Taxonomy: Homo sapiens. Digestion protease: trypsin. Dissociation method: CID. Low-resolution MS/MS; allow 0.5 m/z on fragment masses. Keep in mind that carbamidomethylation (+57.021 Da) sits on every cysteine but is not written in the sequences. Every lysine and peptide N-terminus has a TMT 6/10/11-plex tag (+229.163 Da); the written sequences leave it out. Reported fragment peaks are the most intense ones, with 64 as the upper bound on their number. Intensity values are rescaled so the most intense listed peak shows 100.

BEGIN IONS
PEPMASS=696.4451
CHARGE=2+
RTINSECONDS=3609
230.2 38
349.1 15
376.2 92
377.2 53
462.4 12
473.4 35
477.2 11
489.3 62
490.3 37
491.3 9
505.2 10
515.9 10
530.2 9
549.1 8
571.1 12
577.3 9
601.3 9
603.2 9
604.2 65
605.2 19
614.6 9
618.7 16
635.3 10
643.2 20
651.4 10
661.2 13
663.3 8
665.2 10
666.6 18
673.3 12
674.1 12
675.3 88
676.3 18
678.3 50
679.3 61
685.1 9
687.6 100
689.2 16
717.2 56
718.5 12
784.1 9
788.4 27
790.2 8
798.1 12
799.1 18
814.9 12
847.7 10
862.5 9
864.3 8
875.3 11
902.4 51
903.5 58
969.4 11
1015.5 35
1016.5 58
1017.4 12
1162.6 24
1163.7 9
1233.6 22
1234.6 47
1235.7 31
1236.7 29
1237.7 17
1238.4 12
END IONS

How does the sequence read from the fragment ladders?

In neutral form, the 2+ precursor at m/z 696.4451 has a mass of 1390.876 Da.

The y-ion series, read from the C-terminus, with a start of 19.018 (water plus a proton):
y1 376.2: +357.2 = K(+229.16)
y2 489.3: +113.1 = L/I
y3 675.3: +186.0 = W
y4 788.4: +113.1 = L/I
y5 902.4: +114.0 = N
y6 1015.5: +113.1 = L/I
Delta (MH+ - last y): 376.4 = F with the terminal +229.16

The b series goes from the N-terminus, and its starting value is a proton (1.007):
b ion 604.2: +603.2 = a gap that this step does not resolve
b ion 717.2: +113.0 = L/I
b ion 903.5: +186.3 = W
b ion 1016.5: +113.0 = L/I
Remaining mass between the last b ion and MH+ - H2O: 357.4 = K(+229.16)

The peptide assignment is FLNLWLK, for which the calculated mass is 1390.874 Da. Note that the steps do not separate L from I.

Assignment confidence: almost certain
Identified fragments:
- 687.6: precursor-H2O^2
- 376.2: y(1)
- 675.3: y(3)
- 604.2: b(3)
- 489.3: y(2)
- 1016.5: b(6)
- 903.5: b(5)
- 717.2: b(4)
- 902.4: y(5)
- 1015.5: y(6)
- 788.4: y(4)
- 605.2: b(3) M+1
- 676.3: y(3) M+1
- 349.1: a(1)
- 462.4: a(2)
- 1017.4: b(6) M+1